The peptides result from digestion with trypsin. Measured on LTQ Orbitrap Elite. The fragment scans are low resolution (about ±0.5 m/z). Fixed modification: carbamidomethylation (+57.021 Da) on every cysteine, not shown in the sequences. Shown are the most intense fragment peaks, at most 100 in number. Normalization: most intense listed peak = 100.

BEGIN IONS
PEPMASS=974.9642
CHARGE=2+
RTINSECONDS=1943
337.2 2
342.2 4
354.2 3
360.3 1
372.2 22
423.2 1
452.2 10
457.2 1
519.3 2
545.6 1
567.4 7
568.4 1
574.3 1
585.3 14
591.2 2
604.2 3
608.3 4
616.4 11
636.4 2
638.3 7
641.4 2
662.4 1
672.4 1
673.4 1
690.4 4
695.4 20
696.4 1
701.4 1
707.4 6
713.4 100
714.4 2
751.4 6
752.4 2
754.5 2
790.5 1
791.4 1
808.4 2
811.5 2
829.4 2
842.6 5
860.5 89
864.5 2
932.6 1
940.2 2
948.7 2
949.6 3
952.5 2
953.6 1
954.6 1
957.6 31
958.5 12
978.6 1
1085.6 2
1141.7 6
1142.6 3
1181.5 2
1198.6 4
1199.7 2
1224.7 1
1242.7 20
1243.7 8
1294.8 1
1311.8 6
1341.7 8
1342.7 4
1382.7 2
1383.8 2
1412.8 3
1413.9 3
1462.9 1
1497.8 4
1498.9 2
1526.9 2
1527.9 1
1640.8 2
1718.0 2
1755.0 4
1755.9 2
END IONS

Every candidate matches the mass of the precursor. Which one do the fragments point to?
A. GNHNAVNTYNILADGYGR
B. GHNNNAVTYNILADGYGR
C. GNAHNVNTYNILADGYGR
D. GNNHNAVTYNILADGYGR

Selected: B, GHNNNAVTYNILADGYGR. Matching the b and y ions to the spectrum gives 19 for A, 23 for B, 16 for C and 21 for D.

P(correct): 99%
Explained peaks: 452.2 -> y4; 519.3 -> b5-H2O; 567.4 -> y5; 568.4 -> y5 isotope; 591.2 -> b6-NH3; 608.3 -> b6; 638.3 -> y6; 690.4 -> b7-NH3; 707.4 -> b7; 751.4 -> y7; 752.4 -> y7 isotope; 808.4 -> b8; 864.5 -> y8; 1085.6 -> b10; 1141.7 -> y10; 1142.6 -> y10 isotope; 1198.6 -> b11; 1199.7 -> b11 isotope; 1242.7 -> y11; 1243.7 -> y11 isotope; 1311.8 -> b12; 1341.7 -> y12; 1342.7 -> y12 isotope; 1382.7 -> b13; 1383.8 -> b13 isotope; 1412.8 -> y13; 1413.9 -> y13 isotope; 1497.8 -> b14; 1498.9 -> b14 isotope; 1640.8 -> y15; 1755.0 -> y16; 1755.9 -> y16 isotope